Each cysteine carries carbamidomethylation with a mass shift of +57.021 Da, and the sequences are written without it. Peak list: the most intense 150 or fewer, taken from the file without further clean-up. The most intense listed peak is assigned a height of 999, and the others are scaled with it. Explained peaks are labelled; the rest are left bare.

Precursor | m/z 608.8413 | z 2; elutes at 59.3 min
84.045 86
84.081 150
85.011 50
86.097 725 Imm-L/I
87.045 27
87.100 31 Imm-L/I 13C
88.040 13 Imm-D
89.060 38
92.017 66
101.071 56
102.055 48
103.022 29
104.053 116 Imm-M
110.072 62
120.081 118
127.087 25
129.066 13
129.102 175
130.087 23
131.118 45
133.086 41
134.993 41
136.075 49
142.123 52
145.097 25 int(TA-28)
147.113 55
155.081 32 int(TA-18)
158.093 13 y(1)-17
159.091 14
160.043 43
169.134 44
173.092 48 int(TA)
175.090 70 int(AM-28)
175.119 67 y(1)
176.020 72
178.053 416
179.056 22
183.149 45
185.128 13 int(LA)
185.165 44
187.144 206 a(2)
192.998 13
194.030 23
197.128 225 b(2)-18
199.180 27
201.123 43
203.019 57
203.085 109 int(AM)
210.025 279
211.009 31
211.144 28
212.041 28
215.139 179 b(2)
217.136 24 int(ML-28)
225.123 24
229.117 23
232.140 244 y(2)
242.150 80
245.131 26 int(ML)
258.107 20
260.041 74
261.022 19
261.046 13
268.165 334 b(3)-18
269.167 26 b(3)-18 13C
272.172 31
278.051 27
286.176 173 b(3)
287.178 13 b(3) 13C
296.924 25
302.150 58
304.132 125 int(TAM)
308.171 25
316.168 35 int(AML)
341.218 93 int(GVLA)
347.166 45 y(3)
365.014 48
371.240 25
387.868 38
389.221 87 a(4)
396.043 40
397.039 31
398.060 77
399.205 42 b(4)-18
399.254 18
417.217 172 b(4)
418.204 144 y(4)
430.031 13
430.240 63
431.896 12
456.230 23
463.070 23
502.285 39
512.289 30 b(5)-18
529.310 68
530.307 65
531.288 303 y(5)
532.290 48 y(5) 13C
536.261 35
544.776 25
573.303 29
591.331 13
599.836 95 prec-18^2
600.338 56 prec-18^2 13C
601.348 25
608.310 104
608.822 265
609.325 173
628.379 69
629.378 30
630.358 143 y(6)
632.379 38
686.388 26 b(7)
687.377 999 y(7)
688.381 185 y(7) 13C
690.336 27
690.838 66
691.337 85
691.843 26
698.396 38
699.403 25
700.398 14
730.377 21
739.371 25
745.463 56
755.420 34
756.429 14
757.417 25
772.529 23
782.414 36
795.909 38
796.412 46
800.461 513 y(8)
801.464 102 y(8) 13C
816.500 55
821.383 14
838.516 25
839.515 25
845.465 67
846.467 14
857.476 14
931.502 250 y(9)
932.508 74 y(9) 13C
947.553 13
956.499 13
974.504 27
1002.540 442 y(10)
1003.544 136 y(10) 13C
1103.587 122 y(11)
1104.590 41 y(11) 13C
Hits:
1. ITAMLGVLADGR [99%]
Modifications: none
Precursor error: +2.9 ppm
Cleavages seen: 11 of 11
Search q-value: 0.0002
Protein: Pogo transposable element with KRAB domain (POGK, Q9P215)
Taxon: Homo sapiens
Measured neutral mass: 1215.668 Da
Order not fixed by the main ion series: none
Probable co-eluting peptide: KGDSSAEELKLATQLTGPVMPVR [z=4] - y(3) 371.24, y(5) 601.35, y(6) 698.40, y(7) 755.42

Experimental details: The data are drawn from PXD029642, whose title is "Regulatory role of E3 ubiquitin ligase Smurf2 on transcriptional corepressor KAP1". The sample comes from Homo sapiens. The sample: strain: HEK293T; material: cells; genotype: FLAG-KAP1 overexpression. Digestion was done with trypsin. Fragmentation by HCD; spectra measured on Q Exactive.